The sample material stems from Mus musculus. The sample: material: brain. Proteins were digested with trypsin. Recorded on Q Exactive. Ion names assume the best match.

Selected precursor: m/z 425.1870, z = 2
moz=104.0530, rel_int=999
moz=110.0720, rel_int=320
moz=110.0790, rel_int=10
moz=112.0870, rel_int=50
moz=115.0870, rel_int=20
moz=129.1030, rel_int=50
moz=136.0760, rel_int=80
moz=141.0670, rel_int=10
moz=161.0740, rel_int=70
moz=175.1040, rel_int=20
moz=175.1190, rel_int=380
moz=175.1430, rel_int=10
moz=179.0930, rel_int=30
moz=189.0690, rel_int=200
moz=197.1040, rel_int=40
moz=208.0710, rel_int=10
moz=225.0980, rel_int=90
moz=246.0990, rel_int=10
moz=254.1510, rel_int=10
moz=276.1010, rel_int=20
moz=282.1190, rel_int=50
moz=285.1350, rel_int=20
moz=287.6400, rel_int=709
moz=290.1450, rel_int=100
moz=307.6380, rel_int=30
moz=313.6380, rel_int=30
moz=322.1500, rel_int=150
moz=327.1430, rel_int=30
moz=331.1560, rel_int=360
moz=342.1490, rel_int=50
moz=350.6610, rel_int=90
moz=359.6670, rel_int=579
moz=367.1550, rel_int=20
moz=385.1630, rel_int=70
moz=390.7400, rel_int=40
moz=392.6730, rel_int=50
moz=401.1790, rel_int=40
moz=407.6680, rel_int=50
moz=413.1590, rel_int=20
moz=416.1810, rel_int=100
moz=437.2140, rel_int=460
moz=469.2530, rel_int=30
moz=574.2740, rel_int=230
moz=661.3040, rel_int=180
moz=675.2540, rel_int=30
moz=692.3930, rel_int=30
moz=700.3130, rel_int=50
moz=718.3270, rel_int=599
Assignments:
104.0530  Imm-M
287.6400  y4^2
718.3270  y6
359.6670  y6^2
437.2140  y3
175.1190  y1
331.1560  y5^2
110.0720  Imm-H
574.2740  y4
189.0690  b2
661.3040  y5
322.1500  y5-H2O^2
290.1450  y2
416.1810  parent-H2O^2
225.0980  internal SH
350.6610  y6-H2O^2
161.0740  a2
385.1630  a4
112.0870  Imm-R-NH3
282.1190  internal GSH
700.3130  y6-H2O
197.1040  internal SH-CO
675.2540  b6
276.1010  b3
285.1350  internal HF
413.1590  b4
Proposed sequence: MGSHFDR
Conf.: 0.99
Elemental formula: C35H52N12O11S
Calculated mass: 848.3599 Da
Explained intensity: 90%
Bonds covered: 6 of 6
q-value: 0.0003
Protein: Ubiquitin-ribosomal protein eS31 fusion protein (Rps27a, P62983)
Location: 132-138
Organism: Mus musculus